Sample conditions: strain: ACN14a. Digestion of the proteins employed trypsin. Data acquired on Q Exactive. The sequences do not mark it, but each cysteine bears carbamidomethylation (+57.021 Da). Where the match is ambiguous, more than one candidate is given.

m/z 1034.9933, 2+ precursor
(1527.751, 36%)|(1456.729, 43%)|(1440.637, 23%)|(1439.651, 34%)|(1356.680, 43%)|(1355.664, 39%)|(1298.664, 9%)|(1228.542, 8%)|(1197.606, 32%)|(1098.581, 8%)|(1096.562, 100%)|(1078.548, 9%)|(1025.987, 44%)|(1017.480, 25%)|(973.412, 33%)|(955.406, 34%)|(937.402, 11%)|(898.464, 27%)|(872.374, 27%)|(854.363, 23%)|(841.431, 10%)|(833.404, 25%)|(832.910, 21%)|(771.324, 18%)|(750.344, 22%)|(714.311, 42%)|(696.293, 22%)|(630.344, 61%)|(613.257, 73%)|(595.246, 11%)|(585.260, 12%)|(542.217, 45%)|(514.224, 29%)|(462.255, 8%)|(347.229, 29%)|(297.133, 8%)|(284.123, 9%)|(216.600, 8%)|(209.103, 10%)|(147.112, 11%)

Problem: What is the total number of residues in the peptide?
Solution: Peptide length = 21 residues.

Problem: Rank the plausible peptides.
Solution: TTSDHATGTTPTGPNPADTVK (firm)

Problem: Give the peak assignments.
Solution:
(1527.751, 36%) y16|(1456.729, 43%) y15|(1440.637, 23%) unassigned|(1439.651, 34%) b15|(1356.680, 43%) unassigned|(1355.664, 39%) y14|(1298.664, 9%) y13|(1228.542, 8%) b13|(1197.606, 32%) y12|(1098.581, 8%) unassigned|(1096.562, 100%) y11|(1078.548, 9%) y11-18|(1025.987, 44%) parent-18(2+)|(1017.480, 25%) unassigned|(973.412, 33%) b10|(955.406, 34%) b10-18|(937.402, 11%) unassigned|(898.464, 27%) y9|(872.374, 27%) b9|(854.363, 23%) b9-18|(841.431, 10%) y8|(833.404, 25%) y17(2+) M+1|(832.910, 21%) y17(2+)|(771.324, 18%) b8|(750.344, 22%) unassigned|(714.311, 42%) b7|(696.293, 22%) b7-18|(630.344, 61%) y6|(613.257, 73%) b6|(595.246, 11%) b6-18|(585.260, 12%) a6|(542.217, 45%) b5|(514.224, 29%) a5|(462.255, 8%) y4|(347.229, 29%) y3|(297.133, 8%) unassigned|(284.123, 9%) int. PAD|(216.600, 8%) unassigned|(209.103, 10%) int. HA|(147.112, 11%) y1

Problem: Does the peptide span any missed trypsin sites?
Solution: Count: 0.

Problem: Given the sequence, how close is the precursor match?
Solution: Against the calculated m/z of 1034.9927, the error is +0.6 ppm.

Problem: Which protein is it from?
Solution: Peptide methionine sulfoxide reductase MsrB (msrB, Q0RJ96), residues 2 to 22.